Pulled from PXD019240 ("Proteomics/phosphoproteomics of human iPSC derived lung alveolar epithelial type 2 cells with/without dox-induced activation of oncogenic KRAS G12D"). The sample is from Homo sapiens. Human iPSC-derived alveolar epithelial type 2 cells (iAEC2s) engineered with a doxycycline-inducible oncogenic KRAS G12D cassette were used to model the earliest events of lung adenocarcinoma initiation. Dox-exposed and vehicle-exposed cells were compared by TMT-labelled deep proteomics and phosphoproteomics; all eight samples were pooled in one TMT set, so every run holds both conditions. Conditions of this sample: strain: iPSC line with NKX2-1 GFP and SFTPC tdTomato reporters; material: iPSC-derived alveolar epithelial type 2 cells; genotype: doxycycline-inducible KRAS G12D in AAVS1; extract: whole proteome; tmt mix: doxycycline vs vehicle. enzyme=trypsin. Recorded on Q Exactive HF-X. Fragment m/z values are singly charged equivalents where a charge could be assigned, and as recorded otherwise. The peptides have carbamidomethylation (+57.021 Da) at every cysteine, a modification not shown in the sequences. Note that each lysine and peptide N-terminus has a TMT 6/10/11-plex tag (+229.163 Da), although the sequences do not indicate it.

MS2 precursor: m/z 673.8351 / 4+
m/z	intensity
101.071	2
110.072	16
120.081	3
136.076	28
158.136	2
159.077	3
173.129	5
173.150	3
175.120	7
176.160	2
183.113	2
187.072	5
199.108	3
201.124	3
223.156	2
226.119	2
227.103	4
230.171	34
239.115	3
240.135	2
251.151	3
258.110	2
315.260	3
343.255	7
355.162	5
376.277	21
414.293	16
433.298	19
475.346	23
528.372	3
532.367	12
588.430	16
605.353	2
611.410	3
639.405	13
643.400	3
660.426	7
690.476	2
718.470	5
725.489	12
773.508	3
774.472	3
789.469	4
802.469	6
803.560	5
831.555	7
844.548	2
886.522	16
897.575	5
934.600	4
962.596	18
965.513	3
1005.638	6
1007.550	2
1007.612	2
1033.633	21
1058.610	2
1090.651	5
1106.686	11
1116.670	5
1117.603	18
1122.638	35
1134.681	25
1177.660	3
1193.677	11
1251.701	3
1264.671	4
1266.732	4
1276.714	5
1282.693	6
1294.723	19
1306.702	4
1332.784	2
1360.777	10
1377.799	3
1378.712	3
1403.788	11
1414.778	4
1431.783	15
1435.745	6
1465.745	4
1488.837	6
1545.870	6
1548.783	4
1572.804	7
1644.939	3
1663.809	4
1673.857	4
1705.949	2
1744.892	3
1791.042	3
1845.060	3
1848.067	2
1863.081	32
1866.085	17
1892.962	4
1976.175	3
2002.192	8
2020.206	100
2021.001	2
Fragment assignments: y1 at 175.120, y7 at 1117.603, y8 at 1264.671, y9 at 1378.712, y10 at 1465.745, b1 at 343.255, b2 at 414.293, b4 at 639.405, b5 at 802.469, y11-CH4SO at 1548.783, y12-CH4SO at 1663.809, a1 at 315.260, a4 at 611.410, a5 at 774.472, imm(Q) at 101.071, imm(F) at 120.081, imm(Y) at 136.076, whole tag at 230.171
Matches: {"IAPQYYDM[+15.9949]SNFPQCEAKR": "confident, 99%"}
PTMs: oxidation on M8
Precursor error: -2.9 ppm
Cleavages seen: 9 of 17
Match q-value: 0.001
Protein match: ATP-dependent RNA helicase DHX15 (DHX15, O43143)